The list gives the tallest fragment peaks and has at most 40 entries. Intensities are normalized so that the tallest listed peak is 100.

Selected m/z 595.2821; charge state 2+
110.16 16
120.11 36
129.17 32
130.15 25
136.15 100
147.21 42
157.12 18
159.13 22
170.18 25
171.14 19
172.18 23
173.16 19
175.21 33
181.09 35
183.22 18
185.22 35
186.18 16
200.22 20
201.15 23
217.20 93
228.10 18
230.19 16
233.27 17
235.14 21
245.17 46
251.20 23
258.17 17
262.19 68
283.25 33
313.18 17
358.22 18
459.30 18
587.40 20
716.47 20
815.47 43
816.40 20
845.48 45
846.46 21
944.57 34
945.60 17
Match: NM(ox)LPSASYYK (90%)
Molecular formula: C53H80N12O17S | Calculated mass: 1188.5485 Da | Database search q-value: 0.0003 | Protein match: FAST kinase domain-containing protein 4 (LOC100576514, A0A7M7M0K2) | Protein positions: 184-193 | Species: Apis mellifera | Observed mass: 1188.550 Da | Order not fixed by the main ion series: N1-M2, P4-Y9
Peak assignments:
129.17,y1-H2O+
136.15,Imm-Y
147.21,y1+
245.17,b2-NH3+
262.19,b2+
358.22,b3-NH3+
815.47,y7+
816.40,y7+ isotope

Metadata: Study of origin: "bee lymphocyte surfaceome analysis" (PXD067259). Sample origin: Apis mellifera. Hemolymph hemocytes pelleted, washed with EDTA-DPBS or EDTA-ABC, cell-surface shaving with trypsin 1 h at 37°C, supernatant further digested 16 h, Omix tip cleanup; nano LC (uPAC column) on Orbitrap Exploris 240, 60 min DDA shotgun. The sample: material: hemocytes; extract: cell-surface tryptic shaving peptides. enzyme=trypsin. The instrument in this experiment was Orbitrap Exploris 240; ions were fragmented by HCD. Fragments were measured at unit resolution, so match them within 0.5 m/z.